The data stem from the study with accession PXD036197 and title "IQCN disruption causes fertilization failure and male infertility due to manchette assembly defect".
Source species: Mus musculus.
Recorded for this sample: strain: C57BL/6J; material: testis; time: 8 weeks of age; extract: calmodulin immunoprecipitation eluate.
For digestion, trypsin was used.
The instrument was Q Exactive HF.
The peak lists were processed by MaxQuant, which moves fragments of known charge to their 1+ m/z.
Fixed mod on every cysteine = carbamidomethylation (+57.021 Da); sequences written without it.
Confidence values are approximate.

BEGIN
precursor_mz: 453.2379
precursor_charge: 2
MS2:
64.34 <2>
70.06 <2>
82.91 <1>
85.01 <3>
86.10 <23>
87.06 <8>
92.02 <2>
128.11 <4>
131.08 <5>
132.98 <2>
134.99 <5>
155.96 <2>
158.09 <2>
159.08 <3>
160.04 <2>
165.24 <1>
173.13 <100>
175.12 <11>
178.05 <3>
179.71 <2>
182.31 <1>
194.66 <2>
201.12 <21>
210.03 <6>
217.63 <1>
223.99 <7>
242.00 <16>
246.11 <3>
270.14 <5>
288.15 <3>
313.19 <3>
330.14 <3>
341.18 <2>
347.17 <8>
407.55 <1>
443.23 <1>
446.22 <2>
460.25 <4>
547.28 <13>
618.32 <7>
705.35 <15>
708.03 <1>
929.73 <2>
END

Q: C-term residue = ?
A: It is arginine (R).

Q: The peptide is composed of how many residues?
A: 9 residues in total.

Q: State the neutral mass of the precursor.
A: Taking the proton mass 1.00728 off the m/z and then multiplying by 2 gives 904.461 Da.

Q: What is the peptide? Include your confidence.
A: SLSASLGDR
ID confidence: firm

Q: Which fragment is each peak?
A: 86.10 -> immonium L/I, 131.08 -> int. SA-CO, 158.09 -> y1-NH3, 159.08 -> int. SA, 173.13 -> a2, 175.12 -> y1, 201.12 -> b2, 246.11 -> int. SAS, 270.14 -> b3-H2O, 288.15 -> b3, 330.14 -> y3-NH3, 341.18 -> b4-H2O, 347.17 -> y3, 446.22 -> b5, 460.25 -> y4, 547.28 -> y5, 618.32 -> y6, 705.35 -> y7

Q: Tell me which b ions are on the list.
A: b2, b3 and b5.